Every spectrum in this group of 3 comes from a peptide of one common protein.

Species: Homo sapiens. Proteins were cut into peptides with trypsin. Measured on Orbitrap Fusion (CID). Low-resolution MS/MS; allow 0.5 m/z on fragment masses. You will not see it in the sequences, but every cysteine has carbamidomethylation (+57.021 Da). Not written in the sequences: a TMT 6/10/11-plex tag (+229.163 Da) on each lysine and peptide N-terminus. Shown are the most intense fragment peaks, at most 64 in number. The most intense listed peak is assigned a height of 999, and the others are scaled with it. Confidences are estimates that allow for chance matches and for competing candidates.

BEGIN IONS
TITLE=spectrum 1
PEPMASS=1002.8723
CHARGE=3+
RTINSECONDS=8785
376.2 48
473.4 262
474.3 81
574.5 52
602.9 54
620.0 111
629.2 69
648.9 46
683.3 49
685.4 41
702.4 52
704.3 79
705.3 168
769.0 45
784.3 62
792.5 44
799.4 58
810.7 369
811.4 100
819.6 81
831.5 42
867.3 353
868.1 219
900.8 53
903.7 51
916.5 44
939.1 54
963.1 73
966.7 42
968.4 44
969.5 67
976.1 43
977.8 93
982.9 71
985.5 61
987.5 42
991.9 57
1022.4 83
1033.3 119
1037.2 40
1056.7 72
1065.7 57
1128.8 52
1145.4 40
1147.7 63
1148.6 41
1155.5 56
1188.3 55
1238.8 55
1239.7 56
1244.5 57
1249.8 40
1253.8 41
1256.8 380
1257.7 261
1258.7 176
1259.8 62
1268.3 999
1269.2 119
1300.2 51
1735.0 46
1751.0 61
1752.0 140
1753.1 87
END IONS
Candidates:
1. VLQQFAACFLETLPAQEEQTPK (confidence 99%)
Explained peaks: 376.2 -> y1, 473.4 -> y2, 702.4 -> y4, 831.5 -> y5, 1256.8 -> y9, 916.5 -> b6, 987.5 -> b7, 1147.7 -> b8, 769.0 -> b11++, 819.6 -> b12++, 1751.0 -> b13, 1238.8 -> y9-H2O, 1239.7 -> y9-NH3, 969.5 -> b7-H2O, 810.7 -> b12-H2O++, 867.3 -> b13-H2O++, 474.3 -> y2 M+1, 1148.6 -> b8 M+1, 1257.7 -> y9 M+1

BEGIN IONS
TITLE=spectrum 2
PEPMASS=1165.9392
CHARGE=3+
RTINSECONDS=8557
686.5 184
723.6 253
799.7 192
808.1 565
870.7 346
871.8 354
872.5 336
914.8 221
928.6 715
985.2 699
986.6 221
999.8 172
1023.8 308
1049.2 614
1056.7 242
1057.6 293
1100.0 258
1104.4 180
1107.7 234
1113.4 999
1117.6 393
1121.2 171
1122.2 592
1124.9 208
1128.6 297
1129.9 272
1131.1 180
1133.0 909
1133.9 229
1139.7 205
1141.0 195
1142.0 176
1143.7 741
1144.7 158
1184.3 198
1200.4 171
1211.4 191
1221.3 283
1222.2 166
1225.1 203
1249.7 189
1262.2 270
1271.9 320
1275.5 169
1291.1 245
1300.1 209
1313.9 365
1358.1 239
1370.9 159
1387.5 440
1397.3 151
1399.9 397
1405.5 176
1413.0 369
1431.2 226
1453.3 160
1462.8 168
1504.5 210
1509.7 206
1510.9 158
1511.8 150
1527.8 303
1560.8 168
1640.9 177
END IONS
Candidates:
1. TAFHPDLCSQLDQLLQQQSGEFSFLK (confidence 99%)
Explained peaks: 723.6 -> y4, 870.7 -> y5, 999.8 -> y6, 1056.7 -> y7, 1143.7 -> y8, 1271.9 -> y9, 1399.9 -> y10, 1527.8 -> y11, 1640.9 -> y12, 1300.1 -> y20++, 686.5 -> b4, 808.1 -> b12++, 928.6 -> b14++, 985.2 -> b15++, 1049.2 -> b16++, 1113.4 -> b17++, 1313.9 -> b21++, 1387.5 -> b22++, 1431.2 -> b23++, 1504.5 -> b24++, 1560.8 -> b25++, 1144.7 -> y8 M+1

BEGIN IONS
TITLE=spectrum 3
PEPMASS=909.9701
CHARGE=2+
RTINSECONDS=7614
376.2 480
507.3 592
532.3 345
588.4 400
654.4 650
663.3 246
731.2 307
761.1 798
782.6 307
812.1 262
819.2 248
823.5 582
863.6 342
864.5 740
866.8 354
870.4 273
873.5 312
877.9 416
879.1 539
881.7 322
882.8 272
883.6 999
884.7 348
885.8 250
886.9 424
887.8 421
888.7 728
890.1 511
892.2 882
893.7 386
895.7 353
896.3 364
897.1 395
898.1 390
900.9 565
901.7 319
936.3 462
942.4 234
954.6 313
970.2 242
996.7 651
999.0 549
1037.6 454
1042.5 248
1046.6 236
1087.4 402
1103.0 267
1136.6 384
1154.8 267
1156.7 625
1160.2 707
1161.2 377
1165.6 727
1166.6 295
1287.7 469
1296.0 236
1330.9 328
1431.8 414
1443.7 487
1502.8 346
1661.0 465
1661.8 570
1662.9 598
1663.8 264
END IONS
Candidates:
1. SAGSMCITQFMK (confidence 99%)
Explained peaks: 376.2 -> y1, 507.3 -> y2, 654.4 -> y3, 782.6 -> y4, 883.6 -> y5, 996.7 -> y6, 1156.7 -> y7, 1287.7 -> y8, 1431.8 -> y10, 1502.8 -> y11, 532.3 -> b4, 663.3 -> b5, 823.5 -> b6, 1037.6 -> b8, 1165.6 -> b9, 1443.7 -> b11, 900.9 -> precursor-H2O++, 884.7 -> y5 M+1, 1166.6 -> b9 M+1

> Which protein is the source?
Chromatin assembly factor 1 subunit A (CHAF1A, Q13111).

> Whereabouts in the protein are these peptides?
TAFHPDLCSQLDQLLQQQSGEFSFLK (485-510), VLQQFAACFLETLPAQEEQTPK (703-724), SAGSMCITQFMK (873-884).

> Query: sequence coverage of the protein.
60 of 956 residues covered (6%).